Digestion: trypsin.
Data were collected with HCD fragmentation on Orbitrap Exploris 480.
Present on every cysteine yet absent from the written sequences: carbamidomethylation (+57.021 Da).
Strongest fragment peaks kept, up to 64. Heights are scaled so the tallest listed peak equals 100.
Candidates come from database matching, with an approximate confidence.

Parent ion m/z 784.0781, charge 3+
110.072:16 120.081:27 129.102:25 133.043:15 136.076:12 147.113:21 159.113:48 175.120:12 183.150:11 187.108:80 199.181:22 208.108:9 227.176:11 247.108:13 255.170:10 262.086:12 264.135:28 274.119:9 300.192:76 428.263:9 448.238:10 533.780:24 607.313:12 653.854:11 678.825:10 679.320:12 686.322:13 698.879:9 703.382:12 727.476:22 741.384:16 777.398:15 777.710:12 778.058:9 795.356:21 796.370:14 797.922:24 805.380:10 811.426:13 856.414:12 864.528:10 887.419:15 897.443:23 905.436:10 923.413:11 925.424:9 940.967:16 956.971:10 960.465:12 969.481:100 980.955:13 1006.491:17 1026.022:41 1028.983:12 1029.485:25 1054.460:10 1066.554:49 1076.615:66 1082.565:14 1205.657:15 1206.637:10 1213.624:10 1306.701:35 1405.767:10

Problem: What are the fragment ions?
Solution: 110.072 = Imm-H; 129.102 = y1-H2O+; 147.113 = y1+; 159.113 = a2+; 187.108 = b2+; 199.181 = internal LL-CO; 227.176 = internal LL; 300.192 = b3+; 653.854 = y12++; 703.382 = y13++; 727.476 = y7+; 811.426 = y15++; 864.528 = y8+; 897.443 = y17++; 940.967 = y18++; 960.465 = y19-H2O++; 969.481 = y19++; 1026.022 = y20++; 1076.615 = y10+; 1082.565 = y21++; 1205.657 = y11+; 1306.701 = y12+; 1405.767 = y13+

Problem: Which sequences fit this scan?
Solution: SVLLGSGDSEVTEPDHPVLASIK (confidence 0.99)

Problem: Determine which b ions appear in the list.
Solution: b2 and b3.

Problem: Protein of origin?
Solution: Zinc finger and BTB domain containing 2 (Zbtb2, Q3V3W4), residues 483 to 505.

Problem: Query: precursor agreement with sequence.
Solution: Compared with the calculated m/z (784.0761), the error amounts to +2.6 ppm.

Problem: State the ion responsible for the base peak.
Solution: The peak at m/z 969.481 belongs to y19++, i.e. the last 19 residues (GSGDSEVTEPDHPVLASIK), charge 2+.